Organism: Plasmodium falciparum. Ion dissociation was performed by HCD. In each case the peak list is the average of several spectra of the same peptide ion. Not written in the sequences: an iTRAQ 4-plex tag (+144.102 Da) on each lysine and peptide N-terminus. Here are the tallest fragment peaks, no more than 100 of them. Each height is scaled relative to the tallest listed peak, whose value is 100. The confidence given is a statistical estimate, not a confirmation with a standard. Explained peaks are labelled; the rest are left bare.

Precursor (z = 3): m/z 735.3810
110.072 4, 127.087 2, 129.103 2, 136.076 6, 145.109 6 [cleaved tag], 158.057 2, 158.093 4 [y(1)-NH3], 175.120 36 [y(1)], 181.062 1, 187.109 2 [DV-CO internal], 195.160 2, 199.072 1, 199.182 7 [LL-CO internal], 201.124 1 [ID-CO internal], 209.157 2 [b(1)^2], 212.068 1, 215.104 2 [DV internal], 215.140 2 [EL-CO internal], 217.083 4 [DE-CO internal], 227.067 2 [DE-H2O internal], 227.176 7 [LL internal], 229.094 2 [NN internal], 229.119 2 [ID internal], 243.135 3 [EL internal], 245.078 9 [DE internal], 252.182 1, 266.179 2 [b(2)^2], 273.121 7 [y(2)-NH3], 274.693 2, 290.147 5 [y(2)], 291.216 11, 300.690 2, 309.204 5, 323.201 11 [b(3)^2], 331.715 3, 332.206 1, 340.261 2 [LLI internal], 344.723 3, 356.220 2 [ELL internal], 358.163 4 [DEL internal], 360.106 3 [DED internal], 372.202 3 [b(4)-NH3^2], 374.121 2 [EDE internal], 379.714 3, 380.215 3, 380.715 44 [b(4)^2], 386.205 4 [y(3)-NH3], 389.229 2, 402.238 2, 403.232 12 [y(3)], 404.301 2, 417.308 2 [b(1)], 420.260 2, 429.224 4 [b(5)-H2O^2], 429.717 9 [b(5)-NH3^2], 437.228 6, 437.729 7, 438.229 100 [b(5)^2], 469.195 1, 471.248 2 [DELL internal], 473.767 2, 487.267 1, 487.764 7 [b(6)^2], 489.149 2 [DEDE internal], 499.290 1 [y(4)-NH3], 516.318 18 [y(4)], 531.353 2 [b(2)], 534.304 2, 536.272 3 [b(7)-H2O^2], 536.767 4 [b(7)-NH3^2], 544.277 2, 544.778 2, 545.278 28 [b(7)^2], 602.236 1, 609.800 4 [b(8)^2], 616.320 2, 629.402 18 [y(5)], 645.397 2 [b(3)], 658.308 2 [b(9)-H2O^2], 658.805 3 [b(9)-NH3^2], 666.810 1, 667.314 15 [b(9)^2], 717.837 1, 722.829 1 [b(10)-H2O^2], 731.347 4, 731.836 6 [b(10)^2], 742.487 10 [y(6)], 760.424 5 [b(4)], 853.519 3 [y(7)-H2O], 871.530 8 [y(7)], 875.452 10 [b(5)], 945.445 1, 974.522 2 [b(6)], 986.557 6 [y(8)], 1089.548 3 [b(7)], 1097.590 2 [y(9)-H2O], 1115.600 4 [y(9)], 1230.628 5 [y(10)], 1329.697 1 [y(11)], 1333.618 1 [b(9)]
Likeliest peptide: KNNDDVDEDELLIIDR
Match confidence: very strong, 99%
Calculated mass: 2203.1212 Da
Matched intensity: 83%
Bonds covered: 15 of 15
Order not fixed by the main ion series: none